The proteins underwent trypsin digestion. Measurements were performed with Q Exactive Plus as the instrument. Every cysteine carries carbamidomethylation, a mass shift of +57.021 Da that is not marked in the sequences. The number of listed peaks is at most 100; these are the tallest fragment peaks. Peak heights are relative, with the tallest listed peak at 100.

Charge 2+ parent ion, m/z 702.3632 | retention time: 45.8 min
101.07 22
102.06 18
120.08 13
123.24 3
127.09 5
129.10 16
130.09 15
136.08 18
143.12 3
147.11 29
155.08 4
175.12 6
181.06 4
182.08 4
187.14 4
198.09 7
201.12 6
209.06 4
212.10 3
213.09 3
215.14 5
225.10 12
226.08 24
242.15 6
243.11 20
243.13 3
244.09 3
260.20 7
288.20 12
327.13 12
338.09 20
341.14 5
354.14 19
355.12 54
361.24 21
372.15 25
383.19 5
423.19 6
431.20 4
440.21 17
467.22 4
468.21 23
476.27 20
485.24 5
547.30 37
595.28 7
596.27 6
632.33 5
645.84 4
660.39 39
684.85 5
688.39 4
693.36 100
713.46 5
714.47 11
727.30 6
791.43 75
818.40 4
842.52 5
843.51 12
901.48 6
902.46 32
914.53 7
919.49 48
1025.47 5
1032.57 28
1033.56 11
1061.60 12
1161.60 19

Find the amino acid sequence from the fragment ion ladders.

Precursor at m/z 702.3632 and 2+, hence neutral mass 1402.712 Da.

y series, C-terminal residue first, counted from water plus a proton (19.018):
y1 147.11: +128.09 = K
y2 260.20: +113.09 = L/I
y3 361.24: +101.04 = T
y4 476.27: +115.03 = D
y5 547.30: +71.03 = A
y6 660.39: +113.09 = L/I
y7 791.43: +131.04 = M
y8 919.49: +128.06 = Q
y9 1032.57: +113.08 = L/I
y10 1161.60: +129.03 = E
Subtract the last y ion from the whole peptide (MH+): 242.12 = a gap that may be E + L/I, or K + N, or N + Q (this step gives no order)

b series, N-terminal end first, starting from the mass of a proton (1.007):
b2 243.11: +242.10 = a gap that may be N + Q (this step gives no order)
b3 372.15: +129.04 = E
b4 485.24: +113.09 = L/I

These singly charged ions give only part of the sequence: [gap 242.10]ELQMLADTLK. L is written for L/I.

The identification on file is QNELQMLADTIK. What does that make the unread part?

The gap of 242.10 is QN, calculated 242.102.
Calculated mass 1402.713 Da; observed 1402.712 Da.

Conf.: 99%
Peak identities:
147.11 y1 +K
260.20 y2 +I
361.24 y3 +T
476.27 y4 +D
547.30 y5 +A
660.39 y6 +L
791.43 y7 +M
919.49 y8 +Q
1032.57 y9 +L
1161.60 y10 +E
243.11 b2 +QN
372.15 b3 +E
485.24 b4 +L
129.10 y1-H2O
130.09 y1-NH3
901.48 y8-H2O
902.46 y8-NH3
225.10 b2-H2O
226.08 b2-NH3
354.14 b3-H2O
355.12 b3-NH3
467.22 b4-H2O
468.21 b4-NH3
595.28 b5-H2O
596.27 b5-NH3
727.30 b6-NH3
1025.47 b9-H2O
101.07 a1
693.36 p-H2O++
187.14 int(TI-CO)
215.14 int(TI)
242.15 int(LQ)
244.09 int(NE)
431.20 int(MLAD)
102.06 immonium E